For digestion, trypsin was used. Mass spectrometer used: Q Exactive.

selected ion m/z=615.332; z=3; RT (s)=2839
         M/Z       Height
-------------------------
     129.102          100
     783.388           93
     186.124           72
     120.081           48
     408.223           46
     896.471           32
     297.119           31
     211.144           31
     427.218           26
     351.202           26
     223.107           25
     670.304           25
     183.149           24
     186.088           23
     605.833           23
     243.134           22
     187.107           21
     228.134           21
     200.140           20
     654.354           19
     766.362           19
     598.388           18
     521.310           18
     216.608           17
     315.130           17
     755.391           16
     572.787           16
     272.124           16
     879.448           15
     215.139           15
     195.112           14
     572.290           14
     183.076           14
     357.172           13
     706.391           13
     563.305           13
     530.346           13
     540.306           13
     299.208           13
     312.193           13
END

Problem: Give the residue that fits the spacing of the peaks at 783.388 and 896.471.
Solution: The step is 113.083; leucine or isoleucine (L/I) has residue mass 113.084 and matches it.

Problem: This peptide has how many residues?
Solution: The peptide has 17 residues.

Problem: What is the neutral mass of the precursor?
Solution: Neutral mass: 1842.974 Da; formula: (m/z − 1.00728) × 3.

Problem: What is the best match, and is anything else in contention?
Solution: LPITDNELIEANLGKFG
Chance of being right: 0.99

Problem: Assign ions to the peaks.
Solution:
- y2, 223.107
- y3, 351.202
- y4, 408.223
- y5, 521.310
- y7, 706.391
- b2, 211.144
- b5, 540.306
- b7, 783.388
- b8, 896.471
- b7-NH3, 766.362
- b8-NH3, 879.448
- a2, 183.149
- a7, 755.391
- int(AN), 186.088
- int(GK), 186.124
- int(NL-CO), 200.140
- int(IT), 215.139
- int(NL), 228.134
- int(EL), 243.134
- int(EAN-H2O), 297.119
- int(LGK), 299.208
- int(PIT), 312.193
- int(EAN), 315.130
- int(PITD), 427.218
- int(PITDNE), 670.304
- F immonium, 120.081

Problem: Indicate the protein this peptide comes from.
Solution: 60S ribosomal protein (AA0117_g6745, A0A177D905, Alternaria alternata), residues 167 to 183.

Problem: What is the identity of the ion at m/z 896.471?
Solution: The ion b8 accounts for m/z 896.471: the first 8 residues (LPITDNEL), charge 1+.

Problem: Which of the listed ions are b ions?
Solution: b2, b5, b7 and b8.